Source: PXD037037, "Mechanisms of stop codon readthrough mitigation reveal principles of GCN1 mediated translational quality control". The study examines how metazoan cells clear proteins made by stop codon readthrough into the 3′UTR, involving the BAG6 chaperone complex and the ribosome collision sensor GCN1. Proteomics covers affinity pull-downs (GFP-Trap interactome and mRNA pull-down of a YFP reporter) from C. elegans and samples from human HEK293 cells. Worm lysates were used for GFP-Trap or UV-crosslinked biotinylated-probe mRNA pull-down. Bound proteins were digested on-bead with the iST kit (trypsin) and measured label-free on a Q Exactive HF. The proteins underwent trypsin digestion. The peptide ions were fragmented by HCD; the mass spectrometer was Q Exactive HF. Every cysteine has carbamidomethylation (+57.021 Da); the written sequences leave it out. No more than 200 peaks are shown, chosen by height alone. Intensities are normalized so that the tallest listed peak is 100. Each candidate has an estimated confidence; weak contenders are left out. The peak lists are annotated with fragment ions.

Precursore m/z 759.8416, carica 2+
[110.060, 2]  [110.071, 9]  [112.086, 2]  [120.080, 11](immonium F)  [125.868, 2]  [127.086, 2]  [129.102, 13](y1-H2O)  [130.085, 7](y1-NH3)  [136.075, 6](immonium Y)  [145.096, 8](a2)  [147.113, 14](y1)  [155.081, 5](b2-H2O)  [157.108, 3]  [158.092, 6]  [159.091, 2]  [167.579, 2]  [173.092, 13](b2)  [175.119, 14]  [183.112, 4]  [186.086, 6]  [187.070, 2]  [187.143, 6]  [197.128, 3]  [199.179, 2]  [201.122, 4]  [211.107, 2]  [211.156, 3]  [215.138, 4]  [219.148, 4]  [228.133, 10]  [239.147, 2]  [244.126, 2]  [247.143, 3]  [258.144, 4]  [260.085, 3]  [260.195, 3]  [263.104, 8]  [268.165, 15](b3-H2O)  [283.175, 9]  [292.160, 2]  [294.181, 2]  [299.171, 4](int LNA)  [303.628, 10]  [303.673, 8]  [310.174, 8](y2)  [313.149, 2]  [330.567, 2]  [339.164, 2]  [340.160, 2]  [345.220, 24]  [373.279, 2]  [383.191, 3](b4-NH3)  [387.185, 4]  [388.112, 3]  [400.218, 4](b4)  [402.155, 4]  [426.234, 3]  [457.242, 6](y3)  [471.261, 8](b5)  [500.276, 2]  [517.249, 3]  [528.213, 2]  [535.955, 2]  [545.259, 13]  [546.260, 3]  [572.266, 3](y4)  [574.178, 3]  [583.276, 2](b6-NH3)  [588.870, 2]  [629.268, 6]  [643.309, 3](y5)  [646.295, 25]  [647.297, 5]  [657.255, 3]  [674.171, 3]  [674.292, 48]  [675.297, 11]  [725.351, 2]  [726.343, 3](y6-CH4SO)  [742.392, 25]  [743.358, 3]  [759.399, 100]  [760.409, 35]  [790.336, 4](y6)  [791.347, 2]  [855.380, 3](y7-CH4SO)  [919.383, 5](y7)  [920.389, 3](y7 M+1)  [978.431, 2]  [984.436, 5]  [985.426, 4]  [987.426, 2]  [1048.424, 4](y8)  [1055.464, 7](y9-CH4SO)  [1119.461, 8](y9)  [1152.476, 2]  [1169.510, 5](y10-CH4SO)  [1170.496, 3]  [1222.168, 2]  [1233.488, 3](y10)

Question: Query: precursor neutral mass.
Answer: Neutral mass: 1517.669 Da; formula: (m/z − 1.00728) × 2.

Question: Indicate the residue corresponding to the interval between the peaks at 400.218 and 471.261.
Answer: Difference 71.043, in line with alanine (A) (residue mass 71.037).

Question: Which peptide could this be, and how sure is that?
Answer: ATLNAEEM(ox)ADFYK (near certain)